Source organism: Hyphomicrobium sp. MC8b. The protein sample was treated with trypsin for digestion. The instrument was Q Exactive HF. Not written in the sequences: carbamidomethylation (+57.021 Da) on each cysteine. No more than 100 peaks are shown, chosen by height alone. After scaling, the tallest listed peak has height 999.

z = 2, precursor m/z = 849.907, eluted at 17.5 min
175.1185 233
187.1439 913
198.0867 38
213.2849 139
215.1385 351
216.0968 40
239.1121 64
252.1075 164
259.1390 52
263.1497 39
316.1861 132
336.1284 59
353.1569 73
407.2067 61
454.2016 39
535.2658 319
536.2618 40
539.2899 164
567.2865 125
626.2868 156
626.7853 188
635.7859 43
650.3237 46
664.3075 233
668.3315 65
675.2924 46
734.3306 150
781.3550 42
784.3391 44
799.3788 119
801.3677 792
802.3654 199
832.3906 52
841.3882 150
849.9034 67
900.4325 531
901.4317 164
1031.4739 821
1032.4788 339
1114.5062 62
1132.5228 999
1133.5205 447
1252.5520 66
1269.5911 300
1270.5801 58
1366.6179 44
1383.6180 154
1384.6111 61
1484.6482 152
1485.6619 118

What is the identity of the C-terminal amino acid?
That is arginine (R).

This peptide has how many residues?
The peptide is 14 residues long.

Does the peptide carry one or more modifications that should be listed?
None.

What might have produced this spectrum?
TITNHTMVHEQMTR
Probability correct: 99%

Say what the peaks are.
[(175.1185, "y1"), (187.1439, "a2"), (198.0867, "internal TN-H2O"), (215.1385, "b2"), (216.0968, "internal TN"), (239.1121, "internal HT"), (252.1075, "internal NH"), (259.1390, "y2-NH3"), (316.1861, "b3"), (353.1569, "internal TNH"), (407.2067, "y3"), (454.2016, "internal TNHT"), (535.2658, "y4"), (539.2899, "a5"), (567.2865, "b5"), (626.2868, "y10-H2O^2+"), (626.7853, "y10-NH3^2+"), (650.3237, "b6-H2O"), (664.3075, "y5"), (668.3315, "b6"), (734.3306, "y12-NH3^2+"), (784.3391, "y6-NH3"), (799.3788, "b7"), (801.3677, "y6"), (802.3654, "y6 isotope"), (841.3882, "precursor-NH3^2+"), (849.9034, "precursor^2+"), (900.4325, "y7"), (901.4317, "y7 isotope"), (1031.4739, "y8"), (1032.4788, "y8 isotope"), (1114.5062, "y9-H2O"), (1132.5228, "y9"), (1133.5205, "y9 isotope"), (1252.5520, "y10-NH3"), (1269.5911, "y10"), (1383.6180, "y11"), (1384.6111, "y11 isotope")]

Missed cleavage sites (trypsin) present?
Zero missed sites.

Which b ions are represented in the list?
b2, b3, b5, b6 and b7.